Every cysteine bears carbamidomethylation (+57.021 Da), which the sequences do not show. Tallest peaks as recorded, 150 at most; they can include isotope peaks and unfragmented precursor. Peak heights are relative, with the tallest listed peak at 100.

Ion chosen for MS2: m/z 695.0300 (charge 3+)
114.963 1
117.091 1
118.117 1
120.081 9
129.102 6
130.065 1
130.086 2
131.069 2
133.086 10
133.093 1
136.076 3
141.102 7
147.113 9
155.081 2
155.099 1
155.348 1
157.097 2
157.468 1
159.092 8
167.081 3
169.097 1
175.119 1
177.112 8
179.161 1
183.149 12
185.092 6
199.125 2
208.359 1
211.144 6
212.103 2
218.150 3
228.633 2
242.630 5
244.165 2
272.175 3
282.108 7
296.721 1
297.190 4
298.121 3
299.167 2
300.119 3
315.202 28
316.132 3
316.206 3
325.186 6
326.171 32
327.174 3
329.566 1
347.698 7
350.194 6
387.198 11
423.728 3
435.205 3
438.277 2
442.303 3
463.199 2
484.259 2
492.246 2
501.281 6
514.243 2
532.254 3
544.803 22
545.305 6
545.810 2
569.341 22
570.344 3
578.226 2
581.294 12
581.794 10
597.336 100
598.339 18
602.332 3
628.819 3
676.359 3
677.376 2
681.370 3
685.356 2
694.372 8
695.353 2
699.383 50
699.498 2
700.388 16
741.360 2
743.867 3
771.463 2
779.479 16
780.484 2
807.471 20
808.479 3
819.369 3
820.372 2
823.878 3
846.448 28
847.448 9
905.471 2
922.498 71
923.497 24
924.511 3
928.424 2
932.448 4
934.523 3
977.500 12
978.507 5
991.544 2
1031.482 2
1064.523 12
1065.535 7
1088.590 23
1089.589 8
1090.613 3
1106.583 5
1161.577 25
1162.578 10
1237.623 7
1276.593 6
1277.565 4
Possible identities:
- RETPLPIDPSMFPTWPAK | 0.99
Modifications: none
Chemical formula: C97H147N23O26S
Share of listed intensity explained: 77%
Cleavages seen: 15 of 17
Order not shown by the fragments: R1-T3
Explained peaks: 597.336 -> b5 | 922.498 -> b8 | 699.383 -> y6 | 326.171 -> PID internal | 846.448 -> y7 | 315.202 -> y3 | 1161.577 -> y10 | 923.497 -> b8 isotope | 569.341 -> a5 | 807.471 -> b7 | 598.339 -> b5 isotope | 779.479 -> a7 | 700.388 -> y6 isotope | 581.294 -> y10^2+ | 1064.523 -> y9 | 183.149 -> PL-CO internal | 387.198 -> b3 | 581.794 -> y10^2+ isotope | 1162.578 -> y10 isotope | 120.081 -> F immonium | 847.448 -> y7 isotope | 147.113 -> y1 | 159.092 -> W immonium | 1065.535 -> y9 isotope | 141.102 -> PA-CO internal | 282.108 -> DPS-H2O internal | 347.698 -> b6^2+ | 1237.623 -> b11 | 350.194 -> y6^2+ | 185.092 -> PS internal | 1276.593 -> y11 | 129.102 -> y1-H2O | 211.144 -> PL internal | 501.281 -> y4 | 1106.583 -> b10 | 242.630 -> b4^2+ | 297.190 -> y3-H2O | 316.206 -> y3 isotope | 300.119 -> DPS internal | 316.132 -> PSM internal | 327.174 -> PID internal isotope | 218.150 -> y2 | 167.081 -> PS-H2O internal | 570.344 -> a5 isotope | 298.121 -> PSM-H2O internal | 602.332 -> y5 | 681.370 -> y6-H2O | 532.254 -> FPTW internal | 808.479 -> b7 isotope | 743.867 -> y13^2+ | 423.728 -> y7^2+ | 905.471 -> b8-NH3 | 157.097 -> PS-CO internal | 463.199 -> PSMF internal | 780.484 -> a7 isotope | 130.086 -> y1-NH3 | 299.167 -> b5^2+ | 169.097 -> PA internal

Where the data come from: The sample was prepared from Homo sapiens. Fragmentation used: HCD.